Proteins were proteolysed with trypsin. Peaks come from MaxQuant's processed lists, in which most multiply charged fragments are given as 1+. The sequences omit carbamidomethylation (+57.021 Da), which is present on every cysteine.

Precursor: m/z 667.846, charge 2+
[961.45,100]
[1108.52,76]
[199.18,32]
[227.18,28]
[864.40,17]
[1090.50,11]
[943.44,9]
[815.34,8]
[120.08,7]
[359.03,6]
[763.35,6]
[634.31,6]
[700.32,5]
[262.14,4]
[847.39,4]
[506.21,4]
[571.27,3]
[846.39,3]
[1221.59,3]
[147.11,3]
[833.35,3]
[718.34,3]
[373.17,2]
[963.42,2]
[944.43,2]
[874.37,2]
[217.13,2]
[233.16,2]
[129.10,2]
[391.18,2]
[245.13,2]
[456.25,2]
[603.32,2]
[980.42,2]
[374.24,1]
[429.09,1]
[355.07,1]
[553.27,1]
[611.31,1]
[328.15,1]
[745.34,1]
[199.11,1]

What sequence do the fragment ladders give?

The precursor m/z of 667.846 at charge 2+ translates to a neutral mass of 1333.677 Da.

The y-ion series, read from the C-terminus, with a start of 19.018 (water plus a proton):
y1 147.11: +128.09 = K
y2 262.14: +115.03 = D
y3 391.18: +129.04 = E
y4 506.21: +115.03 = D
y5 634.31: +128.10 = K
y6 763.35: +129.04 = E
y7 864.40: +101.05 = T
y8 961.45: +97.05 = P
y9 1108.52: +147.07 = F
y10 1221.59: +113.07 = L/I
MH+ minus the last y ion: 113.09 = L/I

The b series goes from the N-terminus, and its starting value is a proton (1.007):
b2 227.18: +226.17 = tentatively L/I + L/I
b3 374.24: +147.06 = F

Peptide match IIFPTEKDEDK; calc. mass 1333.677 Da. Note that the steps do not separate L from I.

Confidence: confident
Assignments:
- y1 +K, 147.11
- y2 +D, 262.14
- y3 +E, 391.18
- y4 +D, 506.21
- y5 +K, 634.31
- y6 +E, 763.35
- y7 +T, 864.40
- y8 +P, 961.45
- y9 +F, 1108.52
- y10 +I, 1221.59
- y10(2+), 611.31
- b2 +II, 227.18
- b3 +F, 374.24
- y1-18, 129.10
- y3-18, 373.17
- y6-18, 745.34
- y7-18, 846.39
- y8-18, 943.44
- y8-17, 944.43
- y9-18, 1090.50
- a2, 199.18
- PT internal, 199.11
- FP-28 internal, 217.13
- FP internal, 245.13
- PTE internal, 328.15
- PTEKD internal, 571.27
- PTEKDE internal, 700.32
- imm(F), 120.08